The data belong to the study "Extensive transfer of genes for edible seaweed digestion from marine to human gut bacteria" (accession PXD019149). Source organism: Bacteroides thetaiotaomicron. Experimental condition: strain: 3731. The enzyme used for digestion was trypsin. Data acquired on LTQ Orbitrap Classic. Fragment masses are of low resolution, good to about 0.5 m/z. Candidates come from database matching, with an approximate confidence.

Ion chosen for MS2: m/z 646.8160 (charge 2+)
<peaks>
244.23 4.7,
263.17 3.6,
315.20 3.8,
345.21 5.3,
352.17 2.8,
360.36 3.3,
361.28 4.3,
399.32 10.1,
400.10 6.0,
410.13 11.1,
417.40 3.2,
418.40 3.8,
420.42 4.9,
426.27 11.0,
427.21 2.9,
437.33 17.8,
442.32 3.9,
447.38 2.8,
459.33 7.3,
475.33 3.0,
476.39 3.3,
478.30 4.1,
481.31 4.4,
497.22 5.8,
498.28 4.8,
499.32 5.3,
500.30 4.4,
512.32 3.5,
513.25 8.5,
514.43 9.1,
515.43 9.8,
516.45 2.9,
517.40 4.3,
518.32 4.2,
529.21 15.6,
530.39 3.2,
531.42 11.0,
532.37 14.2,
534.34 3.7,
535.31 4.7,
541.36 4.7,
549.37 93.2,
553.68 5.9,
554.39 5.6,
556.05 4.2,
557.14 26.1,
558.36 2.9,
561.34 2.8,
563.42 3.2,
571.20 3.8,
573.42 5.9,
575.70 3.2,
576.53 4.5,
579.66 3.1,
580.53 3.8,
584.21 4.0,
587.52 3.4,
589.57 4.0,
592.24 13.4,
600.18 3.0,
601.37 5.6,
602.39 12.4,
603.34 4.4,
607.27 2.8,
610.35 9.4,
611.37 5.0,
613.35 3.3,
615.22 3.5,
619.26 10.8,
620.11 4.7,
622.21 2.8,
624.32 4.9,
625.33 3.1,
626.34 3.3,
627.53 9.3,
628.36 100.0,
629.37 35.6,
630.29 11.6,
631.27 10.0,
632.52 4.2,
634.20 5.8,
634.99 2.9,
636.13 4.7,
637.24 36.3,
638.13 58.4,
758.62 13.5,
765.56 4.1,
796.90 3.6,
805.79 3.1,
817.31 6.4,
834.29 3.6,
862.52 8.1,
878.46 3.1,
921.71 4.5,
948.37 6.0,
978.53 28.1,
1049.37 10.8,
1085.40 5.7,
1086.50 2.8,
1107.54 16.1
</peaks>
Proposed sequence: NAEGYLWNTPK 99%
Elemental formula: C59H85N15O18
Calculated monoisotopic mass: 1291.6197 Da
Precursor mass error: -1.7 ppm
Share of listed intensity explained: 32%
Backbone bonds with an ion: 6 of 10
Order not shown by the fragments: N1-A2, G4-Y5, L6-W7, P10-K11
Peak identities: {"628.36": "y5-17", "638.13": "prec-18^2+", "629.37": "y5-17 isotope", "978.53": "y8", "1107.54": "y9", "758.62": "y6", "1049.37": "b9", "459.33": "y4", "948.37": "b8", "345.21": "y3", "244.23": "y2", "535.31": "b5", "315.20": "b3", "834.29": "b7"}